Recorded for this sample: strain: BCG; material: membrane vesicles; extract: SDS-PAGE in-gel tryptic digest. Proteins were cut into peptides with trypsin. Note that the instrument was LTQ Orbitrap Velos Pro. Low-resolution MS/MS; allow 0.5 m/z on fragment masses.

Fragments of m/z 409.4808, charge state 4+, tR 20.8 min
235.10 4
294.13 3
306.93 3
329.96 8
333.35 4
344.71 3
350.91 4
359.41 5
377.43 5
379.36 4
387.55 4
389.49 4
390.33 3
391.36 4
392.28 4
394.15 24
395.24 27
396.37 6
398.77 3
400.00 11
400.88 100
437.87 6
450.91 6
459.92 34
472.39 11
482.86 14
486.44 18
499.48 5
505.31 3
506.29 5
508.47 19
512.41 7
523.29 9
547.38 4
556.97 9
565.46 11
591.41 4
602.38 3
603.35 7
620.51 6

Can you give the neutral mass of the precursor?
1633.894 Da = 4 × (m/z − 1.00728).

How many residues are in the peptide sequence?
The peptide has 15 residues.

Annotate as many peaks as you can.
294.13 is y(2) +FK, 395.24 is y(3) +T, 523.29 is y(4) +Q, 459.92 is b(9)++, 508.47 is b(10)++ +P, 556.97 is b(11)++ +P, 505.31 is y(4)-H2O, 602.38 is y(5)-H2O, 396.37 is y(3) M+1

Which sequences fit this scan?
1. AGKPVQHVTPPQTFK, probability 0.99

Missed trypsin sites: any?
Missed cleavages: none.